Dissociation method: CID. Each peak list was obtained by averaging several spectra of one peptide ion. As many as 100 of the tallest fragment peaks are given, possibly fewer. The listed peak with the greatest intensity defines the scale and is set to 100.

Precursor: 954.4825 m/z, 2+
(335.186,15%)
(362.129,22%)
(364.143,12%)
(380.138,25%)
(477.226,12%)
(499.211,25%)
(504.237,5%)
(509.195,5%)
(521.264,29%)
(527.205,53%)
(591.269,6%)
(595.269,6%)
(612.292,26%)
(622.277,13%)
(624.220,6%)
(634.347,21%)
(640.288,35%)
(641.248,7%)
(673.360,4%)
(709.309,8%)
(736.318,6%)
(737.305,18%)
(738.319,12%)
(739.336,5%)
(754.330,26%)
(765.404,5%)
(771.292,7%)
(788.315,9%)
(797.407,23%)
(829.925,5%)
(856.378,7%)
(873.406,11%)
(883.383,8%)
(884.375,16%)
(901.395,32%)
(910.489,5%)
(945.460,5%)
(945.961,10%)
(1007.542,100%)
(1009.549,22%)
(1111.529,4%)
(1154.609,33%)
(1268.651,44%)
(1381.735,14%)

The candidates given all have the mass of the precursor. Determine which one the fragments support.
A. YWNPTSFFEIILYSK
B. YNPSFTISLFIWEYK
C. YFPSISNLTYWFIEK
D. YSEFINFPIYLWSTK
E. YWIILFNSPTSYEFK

The answer is D. How many b and y ions does each candidate match? 0 for A, 0 for B, 0 for C, 15 for D and 0 for E.

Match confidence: 99%
Matched peaks:
ion	m/z
y8+	1007.542
b4+	527.205
y10+	1268.651
b5+	640.288
y9+	1154.609
b7+	901.395
y4+	521.264
b6+	754.330
a5+	612.292
b3+	380.138
a4+	499.211
y6+	797.407
b3-H2O+	362.129
y5+	634.347
b6-NH3+	737.305
b7-NH3+	884.375
y3+	335.186
y11+	1381.735
b5-H2O+	622.277
b6-NH3+ 13C	738.319
int. SEF	364.143
int. SEFI	477.226
a7+	873.406
precursor-NH3++	945.961
b7-H2O+	883.383
b6-H2O+	736.318
y7+	910.489
b4-H2O+	509.195
precursor-H2O++	945.460
y4-NH3+	504.237
int. PIYLW	673.360
b9+	1111.529